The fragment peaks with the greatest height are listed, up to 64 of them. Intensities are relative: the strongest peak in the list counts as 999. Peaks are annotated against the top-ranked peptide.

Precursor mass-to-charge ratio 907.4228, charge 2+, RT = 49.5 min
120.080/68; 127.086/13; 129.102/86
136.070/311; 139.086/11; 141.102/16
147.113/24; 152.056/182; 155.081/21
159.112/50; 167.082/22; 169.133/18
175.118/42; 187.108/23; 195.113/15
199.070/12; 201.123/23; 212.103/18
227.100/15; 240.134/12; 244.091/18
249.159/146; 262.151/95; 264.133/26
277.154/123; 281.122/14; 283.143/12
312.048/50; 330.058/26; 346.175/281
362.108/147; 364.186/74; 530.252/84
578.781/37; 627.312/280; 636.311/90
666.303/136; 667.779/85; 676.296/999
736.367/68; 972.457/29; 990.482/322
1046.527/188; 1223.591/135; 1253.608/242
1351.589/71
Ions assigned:
mz,ion
676.296,y12++
990.482,y9
346.175,b3-H2O
627.312,y12-H3PO4++
1253.608,y12-H3PO4
362.108,internal PPS[Phospho]
249.159,a2
666.303,y6
277.154,b2
262.151,y2
667.779,y12-NH3++
530.252,y10-H3PO4++
364.186,b3
1351.589,y12
159.112,internal SV-CO
175.118,y1
578.781,y11-H3PO4++
201.123,internal LS
187.108,internal SV
212.103,internal PN
195.113,internal PP
Assignment: YLSVPPS[Phospho]PNISTSESR
ID confidence: 99%
Mass error: +0.8 ppm
Share of listed intensity explained: 69%
Bond coverage: 7 of 15
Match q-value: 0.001
Organism: Homo sapiens

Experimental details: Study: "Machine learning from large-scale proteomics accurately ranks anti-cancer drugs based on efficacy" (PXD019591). The sample analysed here came from Homo sapiens. Proteomic and phosphoproteomic profiling of a panel of AML, esophageal and hepatocellular carcinoma cell lines, each grown in three independent cultures, to train a machine learning model that ranks anti-cancer drugs by efficacy. Runs are basal profiles without drug treatment. Recorded for this sample: material: cancer cell line. For digestion, trypsin was used. Acquisition instrument: Q Exactive Plus.